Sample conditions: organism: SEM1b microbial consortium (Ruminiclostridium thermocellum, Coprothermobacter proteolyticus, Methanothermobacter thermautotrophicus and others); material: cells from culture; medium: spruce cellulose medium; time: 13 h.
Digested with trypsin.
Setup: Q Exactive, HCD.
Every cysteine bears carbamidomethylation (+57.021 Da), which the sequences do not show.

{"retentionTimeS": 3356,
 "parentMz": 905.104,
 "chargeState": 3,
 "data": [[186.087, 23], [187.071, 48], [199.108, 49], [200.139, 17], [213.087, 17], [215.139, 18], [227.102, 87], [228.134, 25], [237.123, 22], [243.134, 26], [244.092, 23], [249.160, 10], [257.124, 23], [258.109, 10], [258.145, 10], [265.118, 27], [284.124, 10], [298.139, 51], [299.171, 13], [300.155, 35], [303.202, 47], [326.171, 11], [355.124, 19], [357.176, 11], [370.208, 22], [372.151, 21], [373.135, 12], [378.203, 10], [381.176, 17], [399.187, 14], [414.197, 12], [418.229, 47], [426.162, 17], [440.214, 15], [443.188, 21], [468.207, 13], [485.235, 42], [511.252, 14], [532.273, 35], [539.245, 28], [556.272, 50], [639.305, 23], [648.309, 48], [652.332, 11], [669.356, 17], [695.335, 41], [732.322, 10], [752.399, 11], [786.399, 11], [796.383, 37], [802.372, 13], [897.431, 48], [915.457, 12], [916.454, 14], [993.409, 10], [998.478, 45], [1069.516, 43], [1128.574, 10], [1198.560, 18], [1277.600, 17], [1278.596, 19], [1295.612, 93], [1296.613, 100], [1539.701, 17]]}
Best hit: DAINAAITYLEGGEPEATTTYNN[Deamidated]GVK
Est. probability: 98%
PTMs: deamidation on N23
Formula: C117H181N29O45
Intensity explained: 85%
From protein: Periplasmic sugar-binding protein (rbsB, B5Y8T2)
Position in protein: 308-333
Taxon: Coprothermobacter proteolyticus
Measured neutral mass: 2712.290 Da
Ions assigned: NA internal = 186.087, b2 = 187.071, EP-CO internal = 199.108, IN-CO internal = 200.139, IT internal = 215.139, EP internal = 227.102, IN internal = 228.134, TY-CO internal = 237.123, LE internal = 243.134, EGG internal = 244.092, NAA internal = 257.124, TY internal = 265.118, GEP internal = 284.124, PEA internal = 298.139, AIN internal = 299.171, b3 = 300.155, y3 = 303.202, LEGG internal = 357.176, AINA internal = 370.208, EGGE internal = 373.135, ITY internal = 378.203, PEAT internal = 399.187, b4 = 414.197, y4 = 418.229, y8-H2O^2 = 440.214, b5-NH3 = 468.207, b5 = 485.235, y5 = 532.273, b6-NH3 = 539.245, b6 = 556.272, y12-H2O^2 = 639.305, y12^2 = 648.309, b7-NH3 = 652.332, b7 = 669.356, y6 = 695.335, b8-H2O = 752.399, y7 = 796.383, y8 = 897.431, b9-H2O = 915.457, y9 = 998.478, y10 = 1069.516, y11 = 1198.560, y12-H2O = 1277.600, y12-NH3 = 1278.596, y12 = 1295.612, y12+i = 1296.613